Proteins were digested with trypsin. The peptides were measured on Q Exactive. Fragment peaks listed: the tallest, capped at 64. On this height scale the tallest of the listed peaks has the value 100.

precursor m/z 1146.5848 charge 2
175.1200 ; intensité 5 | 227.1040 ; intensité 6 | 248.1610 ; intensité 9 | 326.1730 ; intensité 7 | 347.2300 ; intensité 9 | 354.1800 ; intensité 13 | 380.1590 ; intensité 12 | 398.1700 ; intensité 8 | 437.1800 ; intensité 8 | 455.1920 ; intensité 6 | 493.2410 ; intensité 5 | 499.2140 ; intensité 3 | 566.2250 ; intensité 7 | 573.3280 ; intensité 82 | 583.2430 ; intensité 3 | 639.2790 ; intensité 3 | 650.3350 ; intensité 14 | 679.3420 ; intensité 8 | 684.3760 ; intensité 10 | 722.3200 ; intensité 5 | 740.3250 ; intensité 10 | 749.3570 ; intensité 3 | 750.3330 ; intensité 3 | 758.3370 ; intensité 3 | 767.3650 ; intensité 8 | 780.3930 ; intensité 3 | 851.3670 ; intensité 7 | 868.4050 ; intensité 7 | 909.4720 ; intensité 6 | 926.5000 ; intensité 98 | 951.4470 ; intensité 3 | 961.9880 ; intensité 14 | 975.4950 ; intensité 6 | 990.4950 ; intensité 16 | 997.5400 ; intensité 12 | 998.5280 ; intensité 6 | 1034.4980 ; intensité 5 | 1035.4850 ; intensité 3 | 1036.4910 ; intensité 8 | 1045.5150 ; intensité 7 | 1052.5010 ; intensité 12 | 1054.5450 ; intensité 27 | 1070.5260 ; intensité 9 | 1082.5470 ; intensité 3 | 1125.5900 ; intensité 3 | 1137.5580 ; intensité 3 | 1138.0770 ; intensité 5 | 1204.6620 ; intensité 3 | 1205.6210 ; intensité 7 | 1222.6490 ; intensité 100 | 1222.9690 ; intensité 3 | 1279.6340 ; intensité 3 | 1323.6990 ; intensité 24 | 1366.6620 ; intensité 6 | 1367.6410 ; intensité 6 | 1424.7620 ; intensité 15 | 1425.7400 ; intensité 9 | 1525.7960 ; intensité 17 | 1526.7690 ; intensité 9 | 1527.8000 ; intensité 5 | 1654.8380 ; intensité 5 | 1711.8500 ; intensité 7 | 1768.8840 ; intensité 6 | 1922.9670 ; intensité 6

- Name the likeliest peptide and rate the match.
  LAQGPGGGETTTPAGAPQQPEVTK (99%)

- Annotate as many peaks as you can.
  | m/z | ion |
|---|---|
| 227.1040 | internal PE |
| 248.1610 | y2 |
| 326.1730 | internal PEV |
| 347.2300 | y3 |
| 354.1800 | internal PQQ |
| 398.1700 | internal PGGGE |
| 499.2140 | internal PGGGET |
| 573.3280 | y5 |
| 679.3420 | internal PQQPEV |
| 749.3570 | b9-H2O |
| 750.3330 | b9-NH3 |
| 767.3650 | b9 |
| 868.4050 | b10 |
| 909.4720 | y8-NH3 |
| 926.5000 | y8 |
| 951.4470 | b11-H2O |
| 961.9880 | y20²⁺ |
| 990.4950 | y21²⁺ |
| 997.5400 | y9 |
| 1045.5150 | y22-H2O²⁺ |
| 1052.5010 | b12-H2O |
| 1054.5450 | y10 |
| 1070.5260 | b12 |
| 1125.5900 | y11 |
| 1137.5580 | p-H2O²⁺ |
| 1138.0770 | p-NH3²⁺ |
| 1204.6620 | y12-H2O |
| 1205.6210 | y12-NH3 |
| 1222.6490 | y12 |
| 1323.6990 | y13 |
| 1366.6620 | b16 |
| 1424.7620 | y14 |
| 1525.7960 | y15 |
| 1654.8380 | y16 |
| 1711.8500 | y17 |
| 1768.8840 | y18 |
| 1922.9670 | y20 |

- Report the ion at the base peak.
  The identity of the m/z 1222.6490 peak is y12: the last 12 residues (PAGAPQQPEVTK), charge 1+.

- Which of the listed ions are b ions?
  b9, b10, b12 and b16.

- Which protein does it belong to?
  Large ribosomal subunit protein eL19z (RPL19B, Q9LUQ6), residues 181 to 204.

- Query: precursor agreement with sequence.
  The calculated value is m/z 1146.5770, and the resulting error is +6.8 ppm.